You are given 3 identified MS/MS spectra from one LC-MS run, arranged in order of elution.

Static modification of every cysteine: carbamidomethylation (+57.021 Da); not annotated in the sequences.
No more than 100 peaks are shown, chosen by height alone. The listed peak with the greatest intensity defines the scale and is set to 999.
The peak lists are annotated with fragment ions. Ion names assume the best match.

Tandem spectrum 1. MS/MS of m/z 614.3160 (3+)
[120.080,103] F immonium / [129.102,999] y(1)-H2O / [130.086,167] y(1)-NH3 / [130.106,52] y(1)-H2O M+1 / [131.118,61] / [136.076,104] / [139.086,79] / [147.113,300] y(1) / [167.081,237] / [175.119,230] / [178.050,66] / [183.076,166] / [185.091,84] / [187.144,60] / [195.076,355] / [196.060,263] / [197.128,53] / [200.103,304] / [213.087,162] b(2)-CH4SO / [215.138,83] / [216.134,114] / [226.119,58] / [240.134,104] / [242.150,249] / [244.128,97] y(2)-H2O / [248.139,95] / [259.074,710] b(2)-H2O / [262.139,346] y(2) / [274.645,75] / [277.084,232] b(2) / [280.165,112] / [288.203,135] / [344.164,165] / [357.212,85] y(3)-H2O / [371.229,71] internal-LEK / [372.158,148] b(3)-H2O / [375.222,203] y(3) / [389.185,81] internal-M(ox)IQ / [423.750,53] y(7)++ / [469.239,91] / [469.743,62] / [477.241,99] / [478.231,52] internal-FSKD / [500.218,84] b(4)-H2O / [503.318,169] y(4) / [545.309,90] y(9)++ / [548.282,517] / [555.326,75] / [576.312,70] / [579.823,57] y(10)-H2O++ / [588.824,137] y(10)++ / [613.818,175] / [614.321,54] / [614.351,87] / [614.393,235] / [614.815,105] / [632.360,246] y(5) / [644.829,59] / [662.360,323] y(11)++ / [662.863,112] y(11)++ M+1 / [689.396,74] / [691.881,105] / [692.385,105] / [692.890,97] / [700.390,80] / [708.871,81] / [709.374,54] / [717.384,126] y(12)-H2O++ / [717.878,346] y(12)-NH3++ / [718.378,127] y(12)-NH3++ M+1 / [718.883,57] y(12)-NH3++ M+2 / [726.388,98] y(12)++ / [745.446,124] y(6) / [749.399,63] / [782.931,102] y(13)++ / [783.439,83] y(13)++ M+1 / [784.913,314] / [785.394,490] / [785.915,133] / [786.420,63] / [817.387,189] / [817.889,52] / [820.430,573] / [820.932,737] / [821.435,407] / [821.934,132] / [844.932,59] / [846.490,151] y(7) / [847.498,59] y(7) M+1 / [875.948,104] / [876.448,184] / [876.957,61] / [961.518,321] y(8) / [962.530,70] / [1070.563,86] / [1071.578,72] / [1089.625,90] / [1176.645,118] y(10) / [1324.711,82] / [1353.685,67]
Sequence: EM(ox)IQFSKDTLEKIDK [0.99]
Molecular formula: C80H133N19O28S
Source protein: Histone-lysine N-methyltransferase SMYD1 (SMYD1, Q8NB12)

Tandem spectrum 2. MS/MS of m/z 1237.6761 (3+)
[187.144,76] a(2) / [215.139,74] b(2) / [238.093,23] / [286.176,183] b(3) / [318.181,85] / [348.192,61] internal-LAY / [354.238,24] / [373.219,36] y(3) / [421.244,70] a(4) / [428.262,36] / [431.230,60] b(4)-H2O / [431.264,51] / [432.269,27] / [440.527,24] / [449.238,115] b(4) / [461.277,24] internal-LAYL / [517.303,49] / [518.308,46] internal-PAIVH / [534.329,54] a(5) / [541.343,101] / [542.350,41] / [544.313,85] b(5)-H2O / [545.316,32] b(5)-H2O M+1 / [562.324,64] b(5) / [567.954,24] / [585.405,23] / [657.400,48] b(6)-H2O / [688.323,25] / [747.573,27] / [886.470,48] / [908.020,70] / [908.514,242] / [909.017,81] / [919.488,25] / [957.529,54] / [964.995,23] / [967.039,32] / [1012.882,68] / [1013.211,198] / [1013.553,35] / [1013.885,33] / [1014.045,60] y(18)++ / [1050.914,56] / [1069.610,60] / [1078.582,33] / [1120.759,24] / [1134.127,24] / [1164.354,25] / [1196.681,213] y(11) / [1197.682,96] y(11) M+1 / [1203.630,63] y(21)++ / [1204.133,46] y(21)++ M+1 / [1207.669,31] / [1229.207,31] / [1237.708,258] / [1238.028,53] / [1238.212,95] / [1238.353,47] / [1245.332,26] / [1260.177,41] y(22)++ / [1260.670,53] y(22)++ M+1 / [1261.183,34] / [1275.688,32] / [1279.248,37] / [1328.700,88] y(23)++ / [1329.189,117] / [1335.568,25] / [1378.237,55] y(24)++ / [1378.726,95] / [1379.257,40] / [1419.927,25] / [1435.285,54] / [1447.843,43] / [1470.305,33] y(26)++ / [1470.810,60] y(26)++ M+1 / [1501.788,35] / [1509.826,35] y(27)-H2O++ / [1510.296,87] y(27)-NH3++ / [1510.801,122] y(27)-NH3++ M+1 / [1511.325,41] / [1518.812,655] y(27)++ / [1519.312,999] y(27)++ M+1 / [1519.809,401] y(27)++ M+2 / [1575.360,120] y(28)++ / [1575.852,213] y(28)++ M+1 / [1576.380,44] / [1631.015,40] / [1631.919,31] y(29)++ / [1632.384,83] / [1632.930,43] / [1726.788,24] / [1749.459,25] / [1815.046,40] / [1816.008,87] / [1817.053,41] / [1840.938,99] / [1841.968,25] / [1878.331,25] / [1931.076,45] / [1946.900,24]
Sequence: TLAYLLPAIVHINHQPYLERGDGPICLVLAPTR [0.90]
Molecular formula: C170H272N46O45S
Source protein: Probable ATP-dependent RNA helicase DDX17 (DDX17, Q92841)

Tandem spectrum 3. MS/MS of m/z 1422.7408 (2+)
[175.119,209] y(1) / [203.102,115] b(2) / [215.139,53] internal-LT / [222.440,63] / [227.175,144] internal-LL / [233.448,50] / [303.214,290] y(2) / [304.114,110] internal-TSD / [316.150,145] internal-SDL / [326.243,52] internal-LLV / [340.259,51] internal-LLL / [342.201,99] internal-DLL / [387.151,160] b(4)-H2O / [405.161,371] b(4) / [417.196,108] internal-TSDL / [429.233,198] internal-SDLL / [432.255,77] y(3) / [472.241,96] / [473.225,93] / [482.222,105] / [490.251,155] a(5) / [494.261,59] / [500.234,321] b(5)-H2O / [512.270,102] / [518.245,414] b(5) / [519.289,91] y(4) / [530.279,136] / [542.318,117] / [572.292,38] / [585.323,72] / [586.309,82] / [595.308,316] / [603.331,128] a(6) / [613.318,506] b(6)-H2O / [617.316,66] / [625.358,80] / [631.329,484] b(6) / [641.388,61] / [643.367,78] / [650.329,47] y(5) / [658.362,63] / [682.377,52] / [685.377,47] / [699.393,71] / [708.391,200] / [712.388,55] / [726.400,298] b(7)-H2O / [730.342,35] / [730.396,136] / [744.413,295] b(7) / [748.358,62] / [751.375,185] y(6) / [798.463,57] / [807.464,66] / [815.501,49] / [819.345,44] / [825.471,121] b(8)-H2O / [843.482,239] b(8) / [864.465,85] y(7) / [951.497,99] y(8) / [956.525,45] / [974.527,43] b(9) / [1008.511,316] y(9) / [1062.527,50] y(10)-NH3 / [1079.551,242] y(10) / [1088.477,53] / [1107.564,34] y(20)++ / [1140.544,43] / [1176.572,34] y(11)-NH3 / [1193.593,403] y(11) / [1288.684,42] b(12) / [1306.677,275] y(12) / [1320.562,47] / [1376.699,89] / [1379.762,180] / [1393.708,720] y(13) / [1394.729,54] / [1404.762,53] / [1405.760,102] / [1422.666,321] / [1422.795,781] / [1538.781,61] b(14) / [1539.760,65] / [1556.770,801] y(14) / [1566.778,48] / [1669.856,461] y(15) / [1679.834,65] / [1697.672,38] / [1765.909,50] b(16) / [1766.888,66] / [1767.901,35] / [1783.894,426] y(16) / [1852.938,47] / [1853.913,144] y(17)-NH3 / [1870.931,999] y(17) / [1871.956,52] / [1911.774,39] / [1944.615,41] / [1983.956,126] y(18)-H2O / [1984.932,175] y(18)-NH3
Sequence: TTSDLLLVMSNLYSLNAGSLTMSEKR [0.90]
Molecular formula: C121H206N32O42S2
Source protein: UTP--glucose-1-phosphate uridylyltransferase (UGP2, Q16851)

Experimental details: Species of origin: Homo sapiens. The sample: clinical group: histologically normal; time: fetal; material: heart; extract: basic reversed-phase peptide fractionation; method: basic reversed-phase fractionation, LTQ Orbitrap Elite; fraction: 15. Proteins were proteolysed with trypsin. The peptide ions were fragmented by HCD.